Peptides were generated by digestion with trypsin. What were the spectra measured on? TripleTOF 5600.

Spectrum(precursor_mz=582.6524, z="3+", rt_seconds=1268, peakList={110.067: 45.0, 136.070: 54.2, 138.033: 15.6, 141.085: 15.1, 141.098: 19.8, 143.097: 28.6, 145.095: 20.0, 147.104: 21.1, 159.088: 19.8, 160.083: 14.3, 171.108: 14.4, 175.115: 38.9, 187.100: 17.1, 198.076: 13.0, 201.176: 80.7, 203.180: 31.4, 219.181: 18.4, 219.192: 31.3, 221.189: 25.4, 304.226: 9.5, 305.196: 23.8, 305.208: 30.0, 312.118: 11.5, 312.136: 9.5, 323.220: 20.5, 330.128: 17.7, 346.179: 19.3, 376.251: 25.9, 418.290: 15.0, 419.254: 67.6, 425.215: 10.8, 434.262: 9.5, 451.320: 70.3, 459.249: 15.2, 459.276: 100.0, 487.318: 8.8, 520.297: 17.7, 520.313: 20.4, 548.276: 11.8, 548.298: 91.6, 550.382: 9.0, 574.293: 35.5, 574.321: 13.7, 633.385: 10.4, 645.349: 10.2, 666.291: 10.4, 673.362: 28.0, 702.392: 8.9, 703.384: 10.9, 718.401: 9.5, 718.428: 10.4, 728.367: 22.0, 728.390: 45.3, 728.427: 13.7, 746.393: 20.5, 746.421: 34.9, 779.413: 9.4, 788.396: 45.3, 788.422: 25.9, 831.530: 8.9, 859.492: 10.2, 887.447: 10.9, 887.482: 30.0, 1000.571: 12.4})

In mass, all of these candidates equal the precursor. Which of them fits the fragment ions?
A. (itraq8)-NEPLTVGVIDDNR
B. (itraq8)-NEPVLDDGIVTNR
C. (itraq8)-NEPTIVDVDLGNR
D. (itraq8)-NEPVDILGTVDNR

Candidate C, (itraq8)-NEPTIVDVDLGNR.

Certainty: 99%
Annotation: y1 175.115; int. DVD 330.128; y3 346.179; b1 419.254; y4 459.276; a2 520.297; b2 548.298; y5 574.293; b3 645.349; y6 673.362; a4 718.401; b4-H2O 728.390; b4 746.393; y7 788.396; b5 859.492; y8 887.447